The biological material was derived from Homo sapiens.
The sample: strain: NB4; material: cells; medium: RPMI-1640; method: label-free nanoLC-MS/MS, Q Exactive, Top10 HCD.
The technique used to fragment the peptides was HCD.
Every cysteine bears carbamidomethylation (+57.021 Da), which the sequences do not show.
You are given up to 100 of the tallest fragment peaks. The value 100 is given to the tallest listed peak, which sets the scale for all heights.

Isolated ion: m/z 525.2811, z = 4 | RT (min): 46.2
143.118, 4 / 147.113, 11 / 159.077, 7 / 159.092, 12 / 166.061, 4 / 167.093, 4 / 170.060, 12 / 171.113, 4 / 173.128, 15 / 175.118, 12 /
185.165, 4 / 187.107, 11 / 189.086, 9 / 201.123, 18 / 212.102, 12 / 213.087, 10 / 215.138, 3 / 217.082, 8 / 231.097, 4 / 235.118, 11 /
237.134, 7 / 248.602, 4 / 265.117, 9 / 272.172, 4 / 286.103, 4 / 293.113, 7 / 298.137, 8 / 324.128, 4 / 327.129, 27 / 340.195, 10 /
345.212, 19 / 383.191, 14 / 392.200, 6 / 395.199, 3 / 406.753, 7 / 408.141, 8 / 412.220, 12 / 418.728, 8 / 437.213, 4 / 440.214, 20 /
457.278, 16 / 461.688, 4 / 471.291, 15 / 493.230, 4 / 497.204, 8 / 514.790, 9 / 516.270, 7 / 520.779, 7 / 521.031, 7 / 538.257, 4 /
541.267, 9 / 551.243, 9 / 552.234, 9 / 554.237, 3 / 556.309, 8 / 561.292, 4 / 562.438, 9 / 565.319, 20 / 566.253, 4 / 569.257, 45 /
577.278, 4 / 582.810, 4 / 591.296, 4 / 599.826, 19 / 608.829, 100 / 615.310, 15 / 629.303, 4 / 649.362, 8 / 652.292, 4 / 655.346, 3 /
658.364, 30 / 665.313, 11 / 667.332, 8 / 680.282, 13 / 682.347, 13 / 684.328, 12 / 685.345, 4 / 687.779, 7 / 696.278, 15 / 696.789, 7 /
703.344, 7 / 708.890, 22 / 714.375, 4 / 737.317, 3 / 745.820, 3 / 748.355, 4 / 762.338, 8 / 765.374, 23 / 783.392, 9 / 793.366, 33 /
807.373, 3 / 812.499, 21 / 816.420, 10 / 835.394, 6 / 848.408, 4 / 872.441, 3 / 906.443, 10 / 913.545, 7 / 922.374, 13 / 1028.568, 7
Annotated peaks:
- 147.113: y1
- 345.212: y3
- 812.499: y7
- 406.753: y7 2+
- 913.545: y8
- 457.278: y8 2+
- 1028.568: y9
- 514.790: y9 2+
- 565.319: y10 2+
- 608.829: y11 2+
- 658.364: y12 2+
- 708.890: y13 2+
- 213.087: b2
- 327.129: b3
- 440.214: b4
- 569.257: b5
- 682.347: b6
- 783.392: b7
- 556.309: y10-H2O 2+
- 599.826: y11-H2O 2+
- 649.362: y12-H2O 2+
- 551.243: b5-H2O
- 552.234: b5-NH3
- 665.313: b6-NH3
- 765.374: b7-H2O
- 412.220: a4
- 520.779: p-H2O 4+
- 521.031: p-NH3 4+
- 173.128: int. TV-CO
- 187.107: int. VS
- 189.086: int. ST
- 201.123: int. TV
- 212.102: int. PN
- 215.138: int. LT
- 217.082: int. TD
- 340.195: int. PNK
Possible peptides:
* PDNIELTVSTDTPNKKPTK 99%
Mods: none | Molecular formula: C90H152N24O33 | Error: -0.0 ppm | Share of listed intensity explained: 57% | From protein: SAFB-like transcription modulator (SLTM, Q9NWH9) | Taxon: Homo sapiens | Neutral mass: 2097.095 Da | Stretches of unproven order: P1-D2, P13-K16, P17-T18